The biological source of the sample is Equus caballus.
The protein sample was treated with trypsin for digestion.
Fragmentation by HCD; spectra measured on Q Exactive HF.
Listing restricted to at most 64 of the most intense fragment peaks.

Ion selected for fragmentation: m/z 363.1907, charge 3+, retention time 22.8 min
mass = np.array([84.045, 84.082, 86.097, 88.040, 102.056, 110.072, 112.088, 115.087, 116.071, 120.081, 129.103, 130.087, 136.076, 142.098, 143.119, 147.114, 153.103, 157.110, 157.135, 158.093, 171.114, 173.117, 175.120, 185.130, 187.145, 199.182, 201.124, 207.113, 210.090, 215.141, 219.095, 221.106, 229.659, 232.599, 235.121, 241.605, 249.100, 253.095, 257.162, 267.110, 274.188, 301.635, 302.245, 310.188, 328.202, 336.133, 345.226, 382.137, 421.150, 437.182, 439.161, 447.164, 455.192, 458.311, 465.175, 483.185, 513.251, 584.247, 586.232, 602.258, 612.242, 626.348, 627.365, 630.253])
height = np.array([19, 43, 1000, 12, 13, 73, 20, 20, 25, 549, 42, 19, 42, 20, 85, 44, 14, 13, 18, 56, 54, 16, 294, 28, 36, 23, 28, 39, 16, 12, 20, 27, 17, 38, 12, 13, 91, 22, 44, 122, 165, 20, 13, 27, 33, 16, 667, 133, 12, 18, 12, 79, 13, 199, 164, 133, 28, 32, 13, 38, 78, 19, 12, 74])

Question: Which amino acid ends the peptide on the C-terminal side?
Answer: R, that is, arginine.

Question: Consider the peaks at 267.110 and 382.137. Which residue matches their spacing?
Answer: The residue mass of aspartate (D) is 115.027, which matches the gap of 115.027.

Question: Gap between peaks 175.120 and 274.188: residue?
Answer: The spacing of 99.068 matches valine (V), whose residue mass is 99.068.

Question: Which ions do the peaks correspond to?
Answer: y1+ = 175.12 | y2+ = 274.19 | y3+ = 345.23 | y3++ = 173.12 | y4+ = 458.31 | y4++ = 229.66 | b2+ = 267.11 | b3+ = 382.14 | b4+ = 483.19 | b5+ = 630.25 | y1-H2O+ = 157.11 | y1-NH3+ = 158.09 | y2-NH3+ = 257.16 | y3-NH3+ = 328.20 | b2-H2O+ = 249.10 | b4-H2O+ = 465.18 | b5-H2O+ = 612.24 | a1+ = 102.06 | a4+ = 455.19 | a5+ = 602.26 | int AV-CO = 143.12 | int LA-CO = 157.14 | int AV = 171.11 | int LA = 185.13 | int HD = 253.10 | imm. E-H2O = 84.05 | imm. L/I = 86.10 | imm. D = 88.04 | imm. H = 110.07 | imm. R-NH3 = 112.09 | imm. F = 120.08

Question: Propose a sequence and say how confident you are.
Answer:
1) EHDTFLAVR (0.99)

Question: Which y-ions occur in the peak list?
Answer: y1, y2, y3 and y4.

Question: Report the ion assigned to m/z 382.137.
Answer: Ion b3+ is the peak at m/z 382.137: the first 3 residues (EHD), charge 1+.

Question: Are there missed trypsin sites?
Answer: Count: 0.

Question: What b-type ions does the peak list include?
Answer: b2, b3, b4 and b5.